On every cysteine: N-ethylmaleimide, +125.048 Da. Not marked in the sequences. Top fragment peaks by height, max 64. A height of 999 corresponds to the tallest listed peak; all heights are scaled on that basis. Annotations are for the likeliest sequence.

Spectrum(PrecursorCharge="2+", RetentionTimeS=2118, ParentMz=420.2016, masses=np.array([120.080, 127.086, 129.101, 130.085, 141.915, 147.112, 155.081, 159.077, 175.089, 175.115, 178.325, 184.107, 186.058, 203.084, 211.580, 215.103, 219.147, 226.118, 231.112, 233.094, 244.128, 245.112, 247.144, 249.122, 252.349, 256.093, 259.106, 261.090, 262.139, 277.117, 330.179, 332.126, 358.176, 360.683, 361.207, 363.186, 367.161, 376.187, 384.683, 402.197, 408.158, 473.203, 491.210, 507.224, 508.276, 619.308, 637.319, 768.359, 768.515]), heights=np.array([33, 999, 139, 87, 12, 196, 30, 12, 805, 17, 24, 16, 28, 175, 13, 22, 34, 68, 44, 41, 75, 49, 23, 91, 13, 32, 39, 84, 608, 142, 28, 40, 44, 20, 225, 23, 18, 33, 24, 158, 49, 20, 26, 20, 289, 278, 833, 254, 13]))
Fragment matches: y1 = 147.112, y2 = 262.139, y3 = 361.207, y4 = 508.276, y5 = 637.319, y6 = 768.359, y6^2 = 384.683, b2 = 203.084, b3 = 332.126, y1-H2O = 129.101, y1-NH3 = 130.085, y2-H2O = 244.128, y2-NH3 = 245.112, y5-H2O = 619.308, a2 = 175.089, internal-VD = 215.103, internal-FV-CO = 219.147, internal-ME-CO = 233.094, internal-FV = 247.144, internal-EF-CO = 249.122, internal-EF-H2O = 259.106, internal-ME = 261.090, internal-EF = 277.117, internal-EFV-H2O = 358.176, internal-EFV = 376.187, internal-MEF = 408.158, internal-EFVD = 491.210, internal-MEFV = 507.224, imm F = 120.080
Plausible peptides: {"AMEFVDK": "99%"}
PTMs: none
Chemical formula: C37H58N8O12S
Calculated monoisotopic mass: 838.3895 Da
Explained intensity: 75%
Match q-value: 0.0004
Residues the ladder does not order: none

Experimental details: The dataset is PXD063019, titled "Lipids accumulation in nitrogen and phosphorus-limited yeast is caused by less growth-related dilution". Organisms in this study: Yarrowia lipolytica and Rhodotorula toruloides. The sample: strain: IFO0880; material: cells; method: label-free data-dependent acquisition, Orbitrap Fusion Lumos. Proteins were subjected to digestion with trypsin. Fragmentation type: HCD.